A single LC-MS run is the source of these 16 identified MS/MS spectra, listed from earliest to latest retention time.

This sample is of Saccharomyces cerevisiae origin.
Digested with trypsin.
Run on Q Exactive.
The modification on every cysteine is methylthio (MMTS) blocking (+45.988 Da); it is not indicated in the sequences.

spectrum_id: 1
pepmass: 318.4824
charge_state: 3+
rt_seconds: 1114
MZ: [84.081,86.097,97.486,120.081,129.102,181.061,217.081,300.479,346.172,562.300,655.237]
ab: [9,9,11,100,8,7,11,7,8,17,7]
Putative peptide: FDESGRDK (confidence 90%)
Mods: none
Fragment annotation: 562.300 -> y5; 346.172 -> y6²⁺; 129.102 -> y1-H2O; 217.081 -> internal ES; 84.081 -> imm(K-NH3); 120.081 -> imm(F)

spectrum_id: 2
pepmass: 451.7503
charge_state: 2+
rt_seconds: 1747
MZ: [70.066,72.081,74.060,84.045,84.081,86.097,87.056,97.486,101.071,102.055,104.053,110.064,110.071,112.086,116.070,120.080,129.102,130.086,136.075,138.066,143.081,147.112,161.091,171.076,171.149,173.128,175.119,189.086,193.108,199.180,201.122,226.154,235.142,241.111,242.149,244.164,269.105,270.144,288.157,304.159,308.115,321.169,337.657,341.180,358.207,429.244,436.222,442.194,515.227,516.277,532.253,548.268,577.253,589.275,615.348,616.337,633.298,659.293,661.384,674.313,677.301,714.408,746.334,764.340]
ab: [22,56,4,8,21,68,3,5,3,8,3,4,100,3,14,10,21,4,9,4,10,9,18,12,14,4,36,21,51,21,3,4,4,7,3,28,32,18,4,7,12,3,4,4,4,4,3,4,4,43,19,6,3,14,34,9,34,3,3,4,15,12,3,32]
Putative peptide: STVVSANPK (confidence 99%)
Mods: none
Fragment annotation: 147.112 -> y1; 244.164 -> y2; 358.207 -> y3; 429.244 -> y4; 516.277 -> y5; 615.348 -> y6; 714.408 -> y7; 189.086 -> b2; 288.157 -> b3; 129.102 -> y1-H2O; 130.086 -> y1-NH3; 226.154 -> y2-H2O; 341.180 -> y3-NH3; 171.076 -> b2-H2O; 270.144 -> b3-H2O; 161.091 -> a2; 70.066 -> imm(P); 72.081 -> imm(V); 74.060 -> imm(T); 84.081 -> imm(K-NH3); 87.056 -> imm(N)

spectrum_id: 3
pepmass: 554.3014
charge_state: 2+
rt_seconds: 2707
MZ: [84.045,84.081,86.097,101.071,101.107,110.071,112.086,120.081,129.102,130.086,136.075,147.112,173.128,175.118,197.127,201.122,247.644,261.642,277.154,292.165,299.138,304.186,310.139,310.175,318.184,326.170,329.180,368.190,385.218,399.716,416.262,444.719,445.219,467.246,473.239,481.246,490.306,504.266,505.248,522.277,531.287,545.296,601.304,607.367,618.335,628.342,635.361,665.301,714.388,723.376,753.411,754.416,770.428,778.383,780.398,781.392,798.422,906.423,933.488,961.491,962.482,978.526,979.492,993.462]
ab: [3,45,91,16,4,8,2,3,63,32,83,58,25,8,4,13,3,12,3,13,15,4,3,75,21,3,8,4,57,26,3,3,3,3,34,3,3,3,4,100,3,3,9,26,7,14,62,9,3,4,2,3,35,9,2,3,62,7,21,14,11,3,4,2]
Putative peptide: RLDHIYYK (confidence 99%)
Mods: none
Fragment annotation: 147.112 -> y1; 310.175 -> y2; 473.239 -> y3; 723.376 -> y5; 385.218 -> b3; 522.277 -> b4; 261.642 -> b4²⁺; 635.361 -> b5; 318.184 -> b5²⁺; 798.422 -> b6; 399.716 -> b6²⁺; 961.491 -> b7; 481.246 -> b7²⁺; 129.102 -> y1-H2O; 130.086 -> y1-NH3; 292.165 -> y2-H2O; 933.488 -> y7-H2O; 467.246 -> y7-H2O²⁺; 368.190 -> b3-NH3; 504.266 -> b4-H2O; 505.248 -> b4-NH3; 618.335 -> b5-NH3; 781.392 -> b6-NH3; 607.367 -> a5; 770.428 -> a6; 545.296 -> prec-H2O²⁺; 277.154 -> internal IY; 84.081 -> imm(K-NH3); 86.097 -> imm(L/I); 101.107 -> imm(K); 110.071 -> imm(H); 112.086 -> imm(R-NH3); 136.075 -> imm(Y)

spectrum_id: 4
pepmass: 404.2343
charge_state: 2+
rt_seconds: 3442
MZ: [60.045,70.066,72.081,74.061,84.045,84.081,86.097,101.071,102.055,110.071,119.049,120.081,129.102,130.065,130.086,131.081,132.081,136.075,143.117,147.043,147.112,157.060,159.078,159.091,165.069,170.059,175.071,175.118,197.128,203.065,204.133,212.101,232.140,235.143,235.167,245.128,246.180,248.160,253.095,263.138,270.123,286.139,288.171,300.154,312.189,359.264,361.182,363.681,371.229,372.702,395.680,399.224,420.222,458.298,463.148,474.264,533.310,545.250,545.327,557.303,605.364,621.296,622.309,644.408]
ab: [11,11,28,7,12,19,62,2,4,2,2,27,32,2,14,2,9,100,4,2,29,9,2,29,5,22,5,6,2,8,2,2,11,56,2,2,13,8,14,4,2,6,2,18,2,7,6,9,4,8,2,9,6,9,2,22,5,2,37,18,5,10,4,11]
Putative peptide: YVADIVK (confidence 95%)
Mods: none
Fragment annotation: 147.112 -> y1; 246.180 -> y2; 359.264 -> y3; 545.327 -> y5; 263.138 -> b2; 129.102 -> y1-H2O; 130.086 -> y1-NH3; 245.128 -> b2-H2O; 235.143 -> a2; 286.139 -> internal VAD; 300.154 -> internal ADI; 399.224 -> internal VADI; 72.081 -> imm(V); 84.081 -> imm(K-NH3); 86.097 -> imm(L/I); 136.075 -> imm(Y)

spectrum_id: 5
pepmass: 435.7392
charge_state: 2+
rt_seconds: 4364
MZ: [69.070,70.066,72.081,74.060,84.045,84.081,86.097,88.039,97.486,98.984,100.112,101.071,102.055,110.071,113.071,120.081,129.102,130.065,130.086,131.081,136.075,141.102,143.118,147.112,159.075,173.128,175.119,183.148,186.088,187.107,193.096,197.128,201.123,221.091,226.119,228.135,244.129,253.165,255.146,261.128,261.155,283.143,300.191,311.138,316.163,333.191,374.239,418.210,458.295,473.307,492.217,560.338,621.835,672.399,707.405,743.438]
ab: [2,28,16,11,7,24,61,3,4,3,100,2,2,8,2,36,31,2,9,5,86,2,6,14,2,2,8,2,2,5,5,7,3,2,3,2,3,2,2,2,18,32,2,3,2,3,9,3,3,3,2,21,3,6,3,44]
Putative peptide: YFSVINK (confidence 99%)
Mods: none
Fragment annotation: 147.112 -> y1; 261.155 -> y2; 374.239 -> y3; 473.307 -> y4; 560.338 -> y5; 707.405 -> y6; 311.138 -> b2; 129.102 -> y1-H2O; 130.086 -> y1-NH3; 244.129 -> y2-NH3; 283.143 -> a2; 187.107 -> internal SV; 228.135 -> internal IN; 300.191 -> internal SVI; 72.081 -> imm(V); 84.081 -> imm(K-NH3); 86.097 -> imm(L/I); 120.081 -> imm(F); 136.075 -> imm(Y)

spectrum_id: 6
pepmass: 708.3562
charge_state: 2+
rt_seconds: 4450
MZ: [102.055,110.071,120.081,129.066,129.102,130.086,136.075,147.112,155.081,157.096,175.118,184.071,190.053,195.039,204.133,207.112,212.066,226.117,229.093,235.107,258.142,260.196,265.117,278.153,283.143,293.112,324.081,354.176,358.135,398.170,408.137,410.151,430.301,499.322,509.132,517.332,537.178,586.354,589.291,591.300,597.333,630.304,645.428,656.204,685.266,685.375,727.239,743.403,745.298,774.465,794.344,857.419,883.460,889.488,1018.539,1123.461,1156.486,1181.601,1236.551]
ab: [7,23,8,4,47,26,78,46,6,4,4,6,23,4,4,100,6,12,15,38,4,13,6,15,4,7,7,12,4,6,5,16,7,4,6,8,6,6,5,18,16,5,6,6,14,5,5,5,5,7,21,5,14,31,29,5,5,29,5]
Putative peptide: SFYEDEKSGLIK (confidence 99%)
Mods: none
Fragment annotation: 147.112 -> y1; 260.196 -> y2; 430.301 -> y4; 517.332 -> y5; 645.428 -> y6; 774.465 -> y7; 889.488 -> y8; 1018.539 -> y9; 1181.601 -> y10; 591.300 -> y10²⁺; 235.107 -> b2; 398.170 -> b3; 129.102 -> y1-H2O; 130.086 -> y1-NH3; 499.322 -> y5-H2O; 207.112 -> a2; 258.142 -> internal EK; 265.117 -> internal YE-CO; 293.112 -> internal YE; 408.137 -> internal YED; 537.178 -> internal YEDE; 102.055 -> imm(E); 120.081 -> imm(F); 136.075 -> imm(Y)

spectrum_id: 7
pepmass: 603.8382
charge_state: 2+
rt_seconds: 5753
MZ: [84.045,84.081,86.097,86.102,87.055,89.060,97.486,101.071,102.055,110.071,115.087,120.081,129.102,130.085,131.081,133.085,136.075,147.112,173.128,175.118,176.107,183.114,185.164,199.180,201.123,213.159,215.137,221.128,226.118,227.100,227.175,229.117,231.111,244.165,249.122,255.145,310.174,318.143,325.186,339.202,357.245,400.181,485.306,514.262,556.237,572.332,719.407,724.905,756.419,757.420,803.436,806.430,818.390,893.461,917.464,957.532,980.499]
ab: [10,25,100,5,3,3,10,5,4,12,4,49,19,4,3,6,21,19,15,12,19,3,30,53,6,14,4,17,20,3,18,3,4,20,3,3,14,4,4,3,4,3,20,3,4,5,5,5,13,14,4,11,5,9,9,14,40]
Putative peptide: LLSSSFSPQLK (confidence 99%)
Mods: none
Fragment annotation: 147.112 -> y1; 485.306 -> y4; 572.332 -> y5; 719.407 -> y6; 806.430 -> y7; 893.461 -> y8; 980.499 -> y9; 227.175 -> b2; 129.102 -> y1-H2O; 130.085 -> y1-NH3; 199.180 -> a2; 173.128 -> internal LS-CO; 201.123 -> internal LS; 226.118 -> internal PQ; 339.202 -> internal PQL; 84.045 -> imm(Q-NH3); 84.081 -> imm(K-NH3); 86.097 -> imm(L/I); 101.071 -> imm(Q); 120.081 -> imm(F)

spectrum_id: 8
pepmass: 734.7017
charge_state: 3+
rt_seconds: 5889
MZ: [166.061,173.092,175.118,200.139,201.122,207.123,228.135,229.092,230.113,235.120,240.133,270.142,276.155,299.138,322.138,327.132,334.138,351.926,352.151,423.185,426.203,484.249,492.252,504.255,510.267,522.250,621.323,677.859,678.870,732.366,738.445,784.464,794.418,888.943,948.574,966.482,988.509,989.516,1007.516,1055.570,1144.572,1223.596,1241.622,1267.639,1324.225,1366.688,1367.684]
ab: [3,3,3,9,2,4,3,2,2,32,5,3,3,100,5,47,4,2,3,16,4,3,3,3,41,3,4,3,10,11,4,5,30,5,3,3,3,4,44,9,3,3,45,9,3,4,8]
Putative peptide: YYVTSYALPHPTEGIPHEK (confidence 90%)
Mods: none
Fragment annotation: 276.155 -> y2; 510.267 -> y4; 1007.516 -> y9; 504.255 -> y9²⁺; 1144.572 -> y10; 1241.622 -> y11; 621.323 -> y11²⁺; 677.859 -> y12²⁺; 888.943 -> y16²⁺; 327.132 -> b2; 426.203 -> b3; 492.252 -> y4-H2O; 989.516 -> y9-H2O; 299.138 -> a2; 201.122 -> internal VT; 207.123 -> internal PH-CO; 235.120 -> internal PH; 322.138 -> internal SYA; 334.138 -> internal TSY-H2O; 352.151 -> internal TSY; 423.185 -> internal TSYA

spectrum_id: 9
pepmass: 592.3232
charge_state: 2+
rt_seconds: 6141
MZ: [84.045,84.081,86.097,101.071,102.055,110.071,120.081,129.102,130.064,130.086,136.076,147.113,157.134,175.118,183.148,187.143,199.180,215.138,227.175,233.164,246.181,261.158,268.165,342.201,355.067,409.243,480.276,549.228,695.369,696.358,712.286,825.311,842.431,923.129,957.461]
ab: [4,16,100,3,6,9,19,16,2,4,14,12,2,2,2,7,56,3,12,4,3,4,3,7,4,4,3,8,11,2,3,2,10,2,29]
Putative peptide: IIDFGSAAYVK (confidence 99%)
Mods: none
Fragment annotation: 147.113 -> y1; 246.181 -> y2; 409.243 -> y3; 480.276 -> y4; 695.369 -> y7; 842.431 -> y8; 957.461 -> y9; 227.175 -> b2; 342.201 -> b3; 129.102 -> y1-H2O; 130.086 -> y1-NH3; 199.180 -> a2; 84.081 -> imm(K-NH3); 86.097 -> imm(L/I); 120.081 -> imm(F); 136.076 -> imm(Y)

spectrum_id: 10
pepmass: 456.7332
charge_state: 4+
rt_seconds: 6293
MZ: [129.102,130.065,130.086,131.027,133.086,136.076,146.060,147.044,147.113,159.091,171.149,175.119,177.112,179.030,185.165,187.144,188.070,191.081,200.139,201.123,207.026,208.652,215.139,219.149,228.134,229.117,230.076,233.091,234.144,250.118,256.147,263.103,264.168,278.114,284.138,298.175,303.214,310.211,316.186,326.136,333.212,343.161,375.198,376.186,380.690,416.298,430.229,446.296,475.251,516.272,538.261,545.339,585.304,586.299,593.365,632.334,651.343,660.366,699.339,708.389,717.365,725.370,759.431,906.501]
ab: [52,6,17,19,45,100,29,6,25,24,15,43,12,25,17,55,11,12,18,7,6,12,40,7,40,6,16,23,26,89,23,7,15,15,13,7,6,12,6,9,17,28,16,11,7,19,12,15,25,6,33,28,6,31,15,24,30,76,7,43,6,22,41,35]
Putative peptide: NYPWNDKFVDEIKR (confidence 99%)
Mods: none
Fragment annotation: 175.119 -> y1; 303.214 -> y2; 416.298 -> y3; 208.652 -> y3²⁺; 545.339 -> y4; 660.366 -> y5; 759.431 -> y6; 906.501 -> y7; 632.334 -> y10²⁺; 725.370 -> y11²⁺; 516.272 -> y12³⁺; 278.114 -> b2; 200.139 -> y3-NH3²⁺; 264.168 -> y4-H2O²⁺; 250.118 -> a2; 136.076 -> imm(Y); 159.091 -> imm(W)

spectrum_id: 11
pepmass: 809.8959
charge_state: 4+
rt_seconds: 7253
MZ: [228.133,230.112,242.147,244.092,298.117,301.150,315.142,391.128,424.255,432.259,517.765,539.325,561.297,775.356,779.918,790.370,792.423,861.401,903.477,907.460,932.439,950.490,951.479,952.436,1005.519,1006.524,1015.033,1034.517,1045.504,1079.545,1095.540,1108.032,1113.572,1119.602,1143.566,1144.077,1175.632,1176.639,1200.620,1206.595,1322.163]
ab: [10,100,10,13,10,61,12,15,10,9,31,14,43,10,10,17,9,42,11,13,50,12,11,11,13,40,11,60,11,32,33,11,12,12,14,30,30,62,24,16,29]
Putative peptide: TQAFM[Oxidation]DQLQEENNIRPIFIAANDEREK (confidence 90%)
Mods: oxidation on M5
Fragment annotation: 432.259 -> y3; 561.297 -> y4; 790.370 -> y6; 861.401 -> y7; 932.439 -> y8; 779.918 -> y13²⁺; 950.490 -> y16²⁺; 1015.033 -> y17²⁺; 1079.545 -> y18²⁺; 1143.566 -> y19²⁺; 230.112 -> b2; 301.150 -> b3; 1006.524 -> y17-NH3²⁺; 1144.077 -> b19-H2O²⁺; 228.133 -> internal NI; 242.147 -> internal QL; 244.092 -> internal DQ; 391.128 -> internal M[Oxidation]DQ

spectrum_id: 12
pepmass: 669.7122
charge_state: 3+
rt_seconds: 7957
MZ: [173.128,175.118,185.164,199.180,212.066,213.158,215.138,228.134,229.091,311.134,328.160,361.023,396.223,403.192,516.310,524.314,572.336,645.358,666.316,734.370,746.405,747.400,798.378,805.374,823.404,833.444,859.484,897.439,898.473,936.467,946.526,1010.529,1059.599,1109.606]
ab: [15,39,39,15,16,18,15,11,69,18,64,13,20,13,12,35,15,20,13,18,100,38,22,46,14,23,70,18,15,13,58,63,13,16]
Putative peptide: VIPPASPSQASILTEEVIR (confidence 90%)
Mods: none
Fragment annotation: 175.118 -> y1; 516.310 -> y4; 645.358 -> y5; 746.405 -> y6; 859.484 -> y7; 1059.599 -> y9; 213.158 -> b2; 185.164 -> a2

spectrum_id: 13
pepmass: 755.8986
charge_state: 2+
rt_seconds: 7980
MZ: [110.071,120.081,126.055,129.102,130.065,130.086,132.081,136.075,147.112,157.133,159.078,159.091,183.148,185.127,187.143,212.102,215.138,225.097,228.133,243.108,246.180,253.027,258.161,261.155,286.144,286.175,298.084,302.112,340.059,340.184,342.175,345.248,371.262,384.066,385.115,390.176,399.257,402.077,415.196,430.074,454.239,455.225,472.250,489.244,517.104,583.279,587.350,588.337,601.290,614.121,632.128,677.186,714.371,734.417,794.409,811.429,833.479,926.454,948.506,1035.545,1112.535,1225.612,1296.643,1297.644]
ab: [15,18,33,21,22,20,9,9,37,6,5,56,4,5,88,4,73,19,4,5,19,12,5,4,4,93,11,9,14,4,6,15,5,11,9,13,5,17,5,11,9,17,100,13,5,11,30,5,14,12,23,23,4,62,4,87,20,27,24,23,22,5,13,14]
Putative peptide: TIALWDPIEPNNK (confidence 99%)
Mods: none
Fragment annotation: 147.112 -> y1; 261.155 -> y2; 472.250 -> y4; 601.290 -> y5; 714.371 -> y6; 811.429 -> y7; 926.454 -> y8; 1112.535 -> y9; 1225.612 -> y10; 1296.643 -> y11; 215.138 -> b2; 286.175 -> b3; 399.257 -> b4; 129.102 -> y1-H2O; 130.086 -> y1-NH3; 454.239 -> y4-H2O; 455.225 -> y4-NH3; 583.279 -> y5-H2O; 794.409 -> y7-NH3; 187.143 -> a2; 371.262 -> a4; 157.133 -> internal IA-CO; 185.127 -> internal IA; 212.102 -> internal PN; 302.112 -> internal WD; 340.184 -> internal PIE; 415.196 -> internal LWD; 159.091 -> imm(W); 1297.644 -> y11 iso1

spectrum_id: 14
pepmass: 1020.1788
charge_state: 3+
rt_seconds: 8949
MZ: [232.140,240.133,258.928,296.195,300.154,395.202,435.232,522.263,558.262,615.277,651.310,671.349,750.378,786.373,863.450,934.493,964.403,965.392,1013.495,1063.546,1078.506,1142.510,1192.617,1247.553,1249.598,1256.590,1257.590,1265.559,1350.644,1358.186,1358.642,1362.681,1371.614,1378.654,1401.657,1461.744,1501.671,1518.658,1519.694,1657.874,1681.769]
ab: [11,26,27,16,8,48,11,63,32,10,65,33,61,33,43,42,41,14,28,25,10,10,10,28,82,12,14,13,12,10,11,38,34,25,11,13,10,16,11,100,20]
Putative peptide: GSLSDSESYIYAKPVVIGEEALVESPYR (confidence 90%)
Mods: none
Fragment annotation: 435.232 -> y3; 522.263 -> y4; 651.310 -> y5; 750.378 -> y6; 863.450 -> y7; 934.493 -> y8; 1063.546 -> y9; 1249.598 -> y11; 1362.681 -> y12; 1461.744 -> y13; 1657.874 -> y15; 1401.657 -> b13; 240.133 -> b3-H2O; 296.195 -> internal PVV; 300.154 -> internal IGE
Apparently also in the isolation window: EFEREDSAITSIYFDNENLDLYYGR [z=3] - 232.140 -> y2; 395.202 -> y3; 558.262 -> y4; 671.349 -> y5; 786.373 -> y6; 1013.495 -> y8; 1256.590 -> y10; 1265.559 -> b11; 1371.614 -> y11

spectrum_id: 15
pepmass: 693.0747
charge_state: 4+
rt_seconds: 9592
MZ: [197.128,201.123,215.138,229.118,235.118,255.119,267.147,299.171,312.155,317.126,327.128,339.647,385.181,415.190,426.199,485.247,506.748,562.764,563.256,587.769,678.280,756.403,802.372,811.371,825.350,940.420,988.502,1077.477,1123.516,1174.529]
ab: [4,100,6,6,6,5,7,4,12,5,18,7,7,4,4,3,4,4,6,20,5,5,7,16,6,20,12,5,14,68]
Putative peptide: DIPNDVHDFIGQMLPHEYYFYR (confidence 90%)
Mods: none
Fragment annotation: 485.247 -> y3; 811.371 -> y5; 940.420 -> y6; 1077.477 -> y7; 1174.529 -> y8; 587.769 -> y8²⁺; 802.372 -> y12²⁺; 229.118 -> b2; 201.123 -> a2; 235.118 -> internal PH; 299.171 -> internal IGQ; 317.126 -> internal GQM; 327.128 -> internal PND; 426.199 -> internal PNDV; 563.256 -> internal PNDVH; 678.280 -> internal PNDVHD

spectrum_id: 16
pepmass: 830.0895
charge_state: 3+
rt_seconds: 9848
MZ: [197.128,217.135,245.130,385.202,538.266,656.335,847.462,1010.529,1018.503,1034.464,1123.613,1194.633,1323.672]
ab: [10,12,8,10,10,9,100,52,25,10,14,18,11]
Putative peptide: QREEIYQAFEAIYPVLSEFR (confidence 90%)
Mods: none
Fragment annotation: 538.266 -> y4; 847.462 -> y7; 1010.529 -> y8; 1123.613 -> y9; 1194.633 -> y10; 1323.672 -> y11; 656.335 -> b5; 1018.503 -> b8; 197.128 -> internal PV